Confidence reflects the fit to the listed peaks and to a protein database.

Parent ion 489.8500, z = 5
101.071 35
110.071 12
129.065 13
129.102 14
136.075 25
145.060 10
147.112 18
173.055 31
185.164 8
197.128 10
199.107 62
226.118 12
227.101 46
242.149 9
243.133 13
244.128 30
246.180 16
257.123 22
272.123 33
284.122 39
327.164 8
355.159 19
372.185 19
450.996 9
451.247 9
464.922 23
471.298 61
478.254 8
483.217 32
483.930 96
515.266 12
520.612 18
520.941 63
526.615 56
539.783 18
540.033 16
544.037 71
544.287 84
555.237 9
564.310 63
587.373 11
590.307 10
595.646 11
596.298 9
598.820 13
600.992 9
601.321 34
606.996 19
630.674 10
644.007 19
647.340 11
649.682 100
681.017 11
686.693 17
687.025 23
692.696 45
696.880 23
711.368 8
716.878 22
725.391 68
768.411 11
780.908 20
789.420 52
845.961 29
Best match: DGVPEGAQ[+0.9840]LQGPVHRNPTYRPR
Assignment confidence: 70%
Close rivals: DGVPEGAQLQGPVHRNPTYRPR isolated at M+1 15%
A deamidated peptide is hard to tell from a heavier isotope of the unmodified one.
Source protein: Y-box-binding protein 3 (YBX3, P16989)
Protein positions: 269-290
Taxon: Homo sapiens
Precursor neutral mass: 2444.214 Da
Marked peaks (best match): {"immonium Q": 101.071, "immonium H": 110.071, "immonium Y": 136.075, "a2": 145.060, "b2": 173.055, "a3": 244.128, "b3": 272.123, "internal PEG": 284.122, "internal PEGA": 355.159, "y11 3+": 464.922, "y12 3+": 483.930, "y13 3+": 526.615, "b6": 555.237, "y14 3+": 564.310, "y9-NH3 2+": 590.307, "y9 2+": 598.820, "y11 2+": 696.880, "y12-NH3 2+": 716.878, "y12 2+": 725.391, "y13-NH3 2+": 780.908, "y13 2+": 789.420, "y14 2+": 845.961}

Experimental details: The sample analysed here came from Homo sapiens. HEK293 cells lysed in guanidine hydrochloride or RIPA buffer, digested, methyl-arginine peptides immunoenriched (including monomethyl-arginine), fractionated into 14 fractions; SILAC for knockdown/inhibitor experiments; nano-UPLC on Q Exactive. Recorded for this sample: strain: HEK293; material: cells; method: SILAC labelling; fraction: 05. Digestion was done with trypsin. These are HCD spectra.